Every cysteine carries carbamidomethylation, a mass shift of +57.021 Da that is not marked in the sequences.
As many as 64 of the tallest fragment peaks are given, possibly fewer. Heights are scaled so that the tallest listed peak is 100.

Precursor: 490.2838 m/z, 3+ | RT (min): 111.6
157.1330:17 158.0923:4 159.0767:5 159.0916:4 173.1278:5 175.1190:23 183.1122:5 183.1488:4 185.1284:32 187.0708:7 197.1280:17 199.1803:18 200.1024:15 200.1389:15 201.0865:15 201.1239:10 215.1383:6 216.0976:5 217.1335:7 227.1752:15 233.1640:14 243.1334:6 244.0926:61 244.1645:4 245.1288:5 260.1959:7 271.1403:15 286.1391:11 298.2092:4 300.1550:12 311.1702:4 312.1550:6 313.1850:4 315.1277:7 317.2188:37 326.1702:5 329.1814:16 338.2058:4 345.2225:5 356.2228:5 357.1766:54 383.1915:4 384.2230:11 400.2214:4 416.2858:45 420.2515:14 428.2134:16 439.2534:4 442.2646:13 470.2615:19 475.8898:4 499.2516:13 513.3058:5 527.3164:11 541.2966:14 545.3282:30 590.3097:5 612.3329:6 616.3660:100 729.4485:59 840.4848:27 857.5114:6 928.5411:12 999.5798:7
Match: GGEIIAAQLAEVGIK
Est. probability: 99%
Modifications: none
Chemical formula: C65H113N17O21
Calculated mass: 1467.8297 Da
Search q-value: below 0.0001
Organism: Ruegeria pomeroyi
Measured neutral mass: 1467.830 Da
Ions assigned: y6 (616.3660); b3 (244.0926); y7 (729.4485); b4 (357.1766); y4 (416.2858); y3 (317.2188); internal IA (185.1284); y5 (545.3282); y8-NH3 (840.4848); b5 (470.2615); internal II-CO (199.1803); internal IA-CO (157.1330); a4 (329.1814); internal AQ (200.1024); internal AAQ (271.1403); internal II (227.1752); internal AE (201.0865); y8-H2O++ (420.2515); b6 (541.2966); a5 (442.2646); y9 (928.5411); internal GEI (300.1550); internal EVG (286.1391); y5-H2O (527.3164); internal IAAQ (384.2230); internal GE (187.0708); y10 (999.5798); y2 (260.1959); b7 (612.3329); internal EI (243.1334); internal EI-CO (215.1383); y8 (857.5114); internal GE-CO (159.0767); a6 (513.3058); y7-H2O++ (356.2228); a3 (216.0976); internal AQL (313.1850); internal IIA (298.2092)

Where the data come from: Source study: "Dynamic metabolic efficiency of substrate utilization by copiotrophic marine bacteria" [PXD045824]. Species in the dataset: Alteromonas macleodii and Ruegeria pomeroyi DSS-3. Sample conditions: strain: DSS-3; material: cells; medium: acetate. Enzymatic digestion was performed using trypsin. The mass spectrometer was Orbitrap Fusion.